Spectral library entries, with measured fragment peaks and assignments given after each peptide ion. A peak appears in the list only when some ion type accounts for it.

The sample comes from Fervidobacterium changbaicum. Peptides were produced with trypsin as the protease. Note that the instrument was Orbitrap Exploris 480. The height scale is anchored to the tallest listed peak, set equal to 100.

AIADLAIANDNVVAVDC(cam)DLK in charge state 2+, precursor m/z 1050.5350
157.134	53	a2+
185.128	51	b2+
300.156	57	IAD internal
371.192	96	b4+
484.273	37	b5+
535.260	33	y4+
555.313	100	b6+
650.281	83	y5+
749.351	37	y6+
820.381	80	y7+
919.453	52	y8+
1247.588	55	y11+
1432.659	95	y13+
How sure: firm, 99%